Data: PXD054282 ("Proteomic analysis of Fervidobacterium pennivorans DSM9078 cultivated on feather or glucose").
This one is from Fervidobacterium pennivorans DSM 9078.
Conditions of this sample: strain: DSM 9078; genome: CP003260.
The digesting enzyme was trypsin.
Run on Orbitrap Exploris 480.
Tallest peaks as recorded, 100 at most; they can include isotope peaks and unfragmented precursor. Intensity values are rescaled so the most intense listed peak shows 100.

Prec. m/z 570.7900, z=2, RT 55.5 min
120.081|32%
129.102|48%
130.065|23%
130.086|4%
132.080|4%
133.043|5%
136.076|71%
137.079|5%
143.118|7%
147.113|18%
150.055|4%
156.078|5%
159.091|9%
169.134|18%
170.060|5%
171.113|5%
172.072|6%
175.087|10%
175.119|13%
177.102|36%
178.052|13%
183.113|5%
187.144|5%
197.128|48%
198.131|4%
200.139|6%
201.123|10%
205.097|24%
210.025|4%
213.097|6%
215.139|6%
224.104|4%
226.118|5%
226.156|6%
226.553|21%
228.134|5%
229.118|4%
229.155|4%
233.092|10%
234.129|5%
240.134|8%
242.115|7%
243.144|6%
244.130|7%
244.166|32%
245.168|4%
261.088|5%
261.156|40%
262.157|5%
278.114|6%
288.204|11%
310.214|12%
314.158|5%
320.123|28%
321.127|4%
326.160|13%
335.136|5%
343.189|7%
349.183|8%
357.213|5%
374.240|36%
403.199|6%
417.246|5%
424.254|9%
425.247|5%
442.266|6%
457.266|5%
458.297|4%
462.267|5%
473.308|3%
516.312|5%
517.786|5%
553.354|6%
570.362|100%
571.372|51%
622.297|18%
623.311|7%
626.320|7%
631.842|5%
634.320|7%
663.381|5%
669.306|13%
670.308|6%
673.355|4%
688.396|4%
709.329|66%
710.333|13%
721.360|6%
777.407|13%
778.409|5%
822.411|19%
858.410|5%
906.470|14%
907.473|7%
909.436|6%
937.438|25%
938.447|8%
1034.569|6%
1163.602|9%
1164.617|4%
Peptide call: ASTIVPEMVGH (45%)
Measured neutral mass: 1139.565 Da
Peak assignments:
156.078: y1+ +H
213.097: y2+ +G
669.306: y6+
242.115: b3-H2O+
670.308: y6+ isotope